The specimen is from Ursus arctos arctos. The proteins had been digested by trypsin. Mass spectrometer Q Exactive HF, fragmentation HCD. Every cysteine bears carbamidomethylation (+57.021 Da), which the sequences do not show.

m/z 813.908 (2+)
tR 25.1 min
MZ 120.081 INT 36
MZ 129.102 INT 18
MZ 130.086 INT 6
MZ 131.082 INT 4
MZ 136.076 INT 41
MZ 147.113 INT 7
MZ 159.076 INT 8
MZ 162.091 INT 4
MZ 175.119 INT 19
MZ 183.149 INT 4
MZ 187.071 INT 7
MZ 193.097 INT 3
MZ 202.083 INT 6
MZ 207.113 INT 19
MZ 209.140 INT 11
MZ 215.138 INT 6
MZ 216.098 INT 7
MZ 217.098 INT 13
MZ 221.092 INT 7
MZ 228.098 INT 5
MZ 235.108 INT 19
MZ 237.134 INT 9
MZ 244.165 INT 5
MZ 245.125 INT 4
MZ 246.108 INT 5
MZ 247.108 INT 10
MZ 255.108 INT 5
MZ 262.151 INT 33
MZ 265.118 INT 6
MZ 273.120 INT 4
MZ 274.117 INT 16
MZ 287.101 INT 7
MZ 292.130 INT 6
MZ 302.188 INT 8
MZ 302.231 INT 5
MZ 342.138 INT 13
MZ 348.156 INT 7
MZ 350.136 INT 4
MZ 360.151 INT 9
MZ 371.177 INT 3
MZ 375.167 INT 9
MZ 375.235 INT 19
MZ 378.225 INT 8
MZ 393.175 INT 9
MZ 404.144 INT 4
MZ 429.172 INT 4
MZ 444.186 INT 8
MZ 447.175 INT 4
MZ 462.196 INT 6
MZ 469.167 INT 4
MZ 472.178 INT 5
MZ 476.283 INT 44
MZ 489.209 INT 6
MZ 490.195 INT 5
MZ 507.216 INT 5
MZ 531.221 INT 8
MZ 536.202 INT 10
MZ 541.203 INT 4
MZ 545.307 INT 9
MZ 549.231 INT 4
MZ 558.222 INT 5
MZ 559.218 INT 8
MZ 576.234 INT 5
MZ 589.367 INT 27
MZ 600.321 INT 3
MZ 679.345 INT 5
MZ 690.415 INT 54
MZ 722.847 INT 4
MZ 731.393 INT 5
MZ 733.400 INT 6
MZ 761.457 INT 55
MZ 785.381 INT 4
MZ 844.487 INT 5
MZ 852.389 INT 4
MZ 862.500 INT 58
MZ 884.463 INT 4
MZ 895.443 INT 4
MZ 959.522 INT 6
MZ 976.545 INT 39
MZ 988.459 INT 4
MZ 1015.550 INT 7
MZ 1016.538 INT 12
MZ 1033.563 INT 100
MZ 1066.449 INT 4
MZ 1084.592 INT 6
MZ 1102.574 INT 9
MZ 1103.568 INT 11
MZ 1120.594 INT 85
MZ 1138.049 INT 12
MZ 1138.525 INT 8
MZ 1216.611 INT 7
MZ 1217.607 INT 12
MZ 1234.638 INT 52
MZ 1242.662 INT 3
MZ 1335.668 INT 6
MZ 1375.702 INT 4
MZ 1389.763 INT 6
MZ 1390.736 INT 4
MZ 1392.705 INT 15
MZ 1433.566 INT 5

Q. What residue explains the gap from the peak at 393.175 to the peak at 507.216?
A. Observed difference: 114.041. Matching residue: asparagine (N). Residue mass: 114.043.

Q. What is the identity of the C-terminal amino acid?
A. Residue: arginine (R).

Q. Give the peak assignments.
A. 120.081 Imm-F, 131.082 internal GT-28, 159.076 internal GT, 175.119 y1, 202.083 internal NS, 207.113 a2, 215.138 internal TL, 216.098 internal TN, 217.098 b2-18, 228.098 internal SGT-18, 235.108 b2, 245.125 y2-17, 246.108 internal SGT, 255.108 internal GTN-18, 262.151 y2, 273.120 internal GTN, 274.117 b3-18, 292.130 b3, 360.151 internal SGTN, 375.167 b4-18, 375.235 y3, 393.175 b4, 476.283 y4, 489.209 b5-18, 490.195 b5-17, 507.216 b5, 589.367 y5, 690.415 y6, 761.457 y7, 844.487 y8-18, 862.500 y8, 959.522 y9-17, 976.545 y9, 1015.550 y10-18, 1016.538 y10-17, 1033.563 y10, 1103.568 y11-17, 1120.594 y11, 1217.607 y12-17, 1234.638 y12, 1392.705 y14

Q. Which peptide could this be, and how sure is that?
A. FSGTNSGNTATLTISR - 0.99

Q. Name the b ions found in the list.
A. b2, b3, b4 and b5.